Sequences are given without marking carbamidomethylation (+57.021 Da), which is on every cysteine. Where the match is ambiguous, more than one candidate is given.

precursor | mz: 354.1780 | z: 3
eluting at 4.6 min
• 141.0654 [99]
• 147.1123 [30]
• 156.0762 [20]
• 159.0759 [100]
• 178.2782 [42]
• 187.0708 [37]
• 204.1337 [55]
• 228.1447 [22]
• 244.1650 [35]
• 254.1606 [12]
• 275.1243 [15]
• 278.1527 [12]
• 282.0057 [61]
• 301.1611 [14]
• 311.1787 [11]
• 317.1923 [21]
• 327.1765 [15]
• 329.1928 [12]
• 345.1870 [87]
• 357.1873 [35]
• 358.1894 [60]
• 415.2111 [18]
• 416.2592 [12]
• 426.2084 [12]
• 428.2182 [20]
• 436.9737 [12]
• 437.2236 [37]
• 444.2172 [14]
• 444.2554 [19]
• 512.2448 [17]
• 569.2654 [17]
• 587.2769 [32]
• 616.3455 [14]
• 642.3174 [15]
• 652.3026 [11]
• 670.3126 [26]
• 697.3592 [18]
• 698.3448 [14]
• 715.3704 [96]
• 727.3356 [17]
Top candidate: RAESTTHMK (confidence 90%)
Calculated mass: 1059.5131 Da
Cleavages seen: 6 of 8
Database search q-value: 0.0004
Protein's organism: Homo sapiens
Measured neutral mass: 1059.512 Da
Residues whose order the peaks leave open: R1-A2
Fragment ions:
147.1123: y1
278.1527: y2
415.2111: y3
228.1447: b2
357.1873: b3
444.2172: b4
426.2084: b4-H2O
329.1928: a3

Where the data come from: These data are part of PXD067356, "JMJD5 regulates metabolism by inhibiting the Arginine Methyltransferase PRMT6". Species in the dataset: Homo sapiens and Mus musculus. Sample conditions: genotype: JMJD5 wild type. The sample was digested using trypsin. The measurements used Orbitrap Fusion Lumos as the mass spectrometer and HCD for fragmentation.